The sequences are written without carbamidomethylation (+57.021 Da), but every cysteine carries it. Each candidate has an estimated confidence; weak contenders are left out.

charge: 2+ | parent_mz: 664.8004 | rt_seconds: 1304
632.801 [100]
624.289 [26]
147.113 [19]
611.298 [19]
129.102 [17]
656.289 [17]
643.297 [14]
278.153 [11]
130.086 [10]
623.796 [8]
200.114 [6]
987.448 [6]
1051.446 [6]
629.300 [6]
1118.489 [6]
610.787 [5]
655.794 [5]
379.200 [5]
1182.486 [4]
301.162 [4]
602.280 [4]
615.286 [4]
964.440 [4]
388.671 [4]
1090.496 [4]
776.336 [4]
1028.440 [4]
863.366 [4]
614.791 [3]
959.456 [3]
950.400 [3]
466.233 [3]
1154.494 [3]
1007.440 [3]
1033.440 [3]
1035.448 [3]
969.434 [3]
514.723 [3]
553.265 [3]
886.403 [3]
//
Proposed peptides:
1) [Carbamyl]-RTPSSGM[Oxidation]SSTMK	likely
Observed mass: 1327.586 Da
What each peak is: 147.113 -> y1 | 278.153 -> y2 | 379.200 -> y3 | 466.233 -> y4 | 553.265 -> y5 | 1028.440 -> y10 | 514.723 -> y10++ | 200.114 -> b1 | 301.162 -> b2 | 629.300 -> b6 | 776.336 -> b7 | 388.671 -> b7++ | 863.366 -> b8 | 950.400 -> b9 | 1051.446 -> b10 | 1182.486 -> b11 | 129.102 -> y1-H2O | 130.086 -> y1-NH3 | 964.440 -> y10-CH4SO | 886.403 -> b9-CH4SO | 987.448 -> b10-CH4SO | 1033.440 -> b10-H2O | 1118.489 -> b11-CH4SO | 1154.494 -> a11 | 632.801 -> prec-CH4SO++ | 655.794 -> prec-H2O++ | 656.289 -> prec-NH3++

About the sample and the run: Digest: trypsin. The measurements used Orbitrap Exploris 480 as the mass spectrometer and HCD for fragmentation.